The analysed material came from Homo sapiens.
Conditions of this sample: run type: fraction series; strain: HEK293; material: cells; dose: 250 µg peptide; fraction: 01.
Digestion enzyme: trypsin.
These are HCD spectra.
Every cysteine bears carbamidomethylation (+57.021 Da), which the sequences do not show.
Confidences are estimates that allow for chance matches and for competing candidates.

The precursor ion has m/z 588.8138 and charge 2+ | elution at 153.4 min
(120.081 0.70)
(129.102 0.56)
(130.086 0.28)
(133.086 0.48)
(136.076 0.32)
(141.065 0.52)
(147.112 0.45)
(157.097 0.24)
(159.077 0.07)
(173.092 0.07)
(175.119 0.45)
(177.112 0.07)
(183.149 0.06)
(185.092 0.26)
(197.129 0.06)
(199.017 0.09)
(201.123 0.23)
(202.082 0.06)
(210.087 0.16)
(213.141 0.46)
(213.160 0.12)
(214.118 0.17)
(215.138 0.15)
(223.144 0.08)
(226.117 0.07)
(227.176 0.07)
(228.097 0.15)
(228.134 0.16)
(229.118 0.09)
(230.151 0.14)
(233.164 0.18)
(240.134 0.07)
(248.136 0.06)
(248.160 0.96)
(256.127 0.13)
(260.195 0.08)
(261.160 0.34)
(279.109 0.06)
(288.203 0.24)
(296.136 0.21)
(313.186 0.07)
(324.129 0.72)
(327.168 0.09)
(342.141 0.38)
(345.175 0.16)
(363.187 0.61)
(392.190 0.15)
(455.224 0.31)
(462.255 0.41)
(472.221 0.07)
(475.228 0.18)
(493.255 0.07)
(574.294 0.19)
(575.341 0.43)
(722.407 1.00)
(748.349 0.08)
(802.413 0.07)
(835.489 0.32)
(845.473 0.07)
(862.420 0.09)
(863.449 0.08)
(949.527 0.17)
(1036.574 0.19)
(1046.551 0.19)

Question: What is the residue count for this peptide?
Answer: It has 10 residues.

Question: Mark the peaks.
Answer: 147.112 = y1 +K | 248.160 = y2 +T | 363.187 = y3 +D | 462.255 = y4 +V | 575.341 = y5 +L | 722.407 = y6 +F | 835.489 = y7 +I | 949.527 = y8 +N | 1036.574 = y9 +S | 141.065 = b1 +(carb)-P | 228.097 = b2 +S | 342.141 = b3 +N | 455.224 = b4 +I | 129.102 = y1-H2O | 130.086 = y1-NH3 | 230.151 = y2-H2O | 345.175 = y3-H2O | 210.087 = b2-H2O | 324.129 = b3-H2O | 202.082 = internal SN | 213.160 = internal LV | 228.134 = internal NI | 233.164 = internal IF-CO | 261.160 = internal IF | 120.081 = imm. F

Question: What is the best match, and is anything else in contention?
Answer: (carb)-PSNIFLVDTK
Certainty: secure, 99%
Competing matches: n/a

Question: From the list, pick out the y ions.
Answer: y1, y2, y3, y4, y5, y6, y7, y8 and y9.